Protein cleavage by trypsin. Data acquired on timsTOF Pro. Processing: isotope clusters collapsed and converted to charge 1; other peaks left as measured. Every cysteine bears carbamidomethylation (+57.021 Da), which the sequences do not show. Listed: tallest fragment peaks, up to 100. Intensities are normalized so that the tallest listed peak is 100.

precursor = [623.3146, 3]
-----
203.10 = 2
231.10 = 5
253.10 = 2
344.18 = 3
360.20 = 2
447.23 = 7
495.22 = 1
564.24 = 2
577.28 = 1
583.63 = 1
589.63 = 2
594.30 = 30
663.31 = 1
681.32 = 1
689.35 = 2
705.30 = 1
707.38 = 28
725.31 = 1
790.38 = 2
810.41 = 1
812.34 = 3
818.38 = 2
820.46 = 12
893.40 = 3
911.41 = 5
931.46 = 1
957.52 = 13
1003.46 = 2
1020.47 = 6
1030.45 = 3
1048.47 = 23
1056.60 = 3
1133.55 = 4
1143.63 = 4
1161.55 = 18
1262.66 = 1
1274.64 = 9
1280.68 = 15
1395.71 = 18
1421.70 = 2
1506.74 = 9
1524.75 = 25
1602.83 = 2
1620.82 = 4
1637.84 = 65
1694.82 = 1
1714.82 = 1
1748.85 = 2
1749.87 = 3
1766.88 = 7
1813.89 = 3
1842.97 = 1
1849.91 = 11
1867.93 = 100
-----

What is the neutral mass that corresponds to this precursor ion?
M = (m/z − 1.00728) × 3 = 1866.922 Da.

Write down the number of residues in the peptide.
16 residues long.

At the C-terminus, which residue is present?
Residue: arginine (R).

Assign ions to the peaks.
y3 (360.20), y4 (447.23), y5 (594.30), y6 (707.38), y7 (820.46), y8 (957.52), y9 (1056.60), y10 (1143.63), y11 (1280.68), y12 (1395.71), y13 (1524.75), y14 (1637.84), y15 (1766.88), y15^3+ (589.63), b2 (231.10), b3 (344.18), b6 (725.31), b7 (812.34), b8 (911.41), b9 (1048.47), b10 (1161.55), b11 (1274.64), b12 (1421.70), b14^2+ (790.38), y11-H2O (1262.66), y12-H2O^2+ (689.35), y13-H2O (1506.74), y14-NH3 (1620.82), y14-H2O^2+ (810.41), y15-H2O (1748.85), y15-NH3 (1749.87), b8-H2O (893.40), b9-H2O (1030.45), a2 (203.10), a9 (1020.47), a10 (1133.55), prec (1867.93), internal-LEDH (495.22)

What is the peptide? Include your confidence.
TELEDHSVHLLFSANR
Match confidence: 99%